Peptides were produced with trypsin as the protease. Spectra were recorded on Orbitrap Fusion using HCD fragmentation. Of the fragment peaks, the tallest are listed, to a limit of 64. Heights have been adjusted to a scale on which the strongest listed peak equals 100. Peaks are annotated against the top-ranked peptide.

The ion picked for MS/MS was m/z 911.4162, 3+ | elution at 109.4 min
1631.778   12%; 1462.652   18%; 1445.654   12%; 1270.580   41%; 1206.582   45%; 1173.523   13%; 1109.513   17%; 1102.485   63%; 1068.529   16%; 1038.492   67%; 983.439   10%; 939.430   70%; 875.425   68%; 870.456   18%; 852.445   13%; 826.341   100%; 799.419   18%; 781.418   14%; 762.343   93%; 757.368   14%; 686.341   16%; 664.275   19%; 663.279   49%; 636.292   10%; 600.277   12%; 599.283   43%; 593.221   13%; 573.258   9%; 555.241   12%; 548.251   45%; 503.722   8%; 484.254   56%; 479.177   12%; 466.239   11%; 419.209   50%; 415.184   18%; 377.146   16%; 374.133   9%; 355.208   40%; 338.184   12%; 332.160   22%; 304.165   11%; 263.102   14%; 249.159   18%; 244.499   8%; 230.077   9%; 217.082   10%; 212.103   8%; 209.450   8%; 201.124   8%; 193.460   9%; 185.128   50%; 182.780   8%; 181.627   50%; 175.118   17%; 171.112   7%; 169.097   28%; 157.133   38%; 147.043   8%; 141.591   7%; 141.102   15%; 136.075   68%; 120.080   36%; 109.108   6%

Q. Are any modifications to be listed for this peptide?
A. Yes, report oxidation on M23.

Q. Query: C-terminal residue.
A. Arginine, i.e. R.

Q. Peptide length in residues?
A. Length: 24 residues.

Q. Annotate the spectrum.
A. 120.080: imm. F; 136.075: imm. Y; 141.102: int. PA-CO; 157.133: a2; 169.097: int. PA; 171.112: int. LG; 175.118: y1; 185.128: b2; 201.124: int. SL; 212.103: int. NP; 217.082: int. SE; 230.077: int. DN; 263.102: int. FD; 332.160: int. PAY; 355.208: y3-CH4SO; 377.146: int. FDN; 415.184: int. LGED; 419.209: y3; 479.177: int. SEFD; 484.254: y4-CH4SO; 548.251: y4; 555.241: int. YLYD; 663.279: y5; 686.341: b7; 762.343: y6-CH4SO; 781.418: b8-H2O; 799.419: b8; 826.341: y6; 852.445: b9-H2O; 870.456: b9; 875.425: y7-CH4SO; 939.430: y7; 1038.492: y8-CH4SO; 1068.529: b11-H2O; 1102.485: y8; 1173.523: y9; 1206.582: y10-CH4SO; 1270.580: y10; 1445.654: b14-NH3; 1462.652: b14

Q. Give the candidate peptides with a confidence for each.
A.
1. ALLGEDSLASEFDNPAYLYDEPM(ox)R, very high, 99%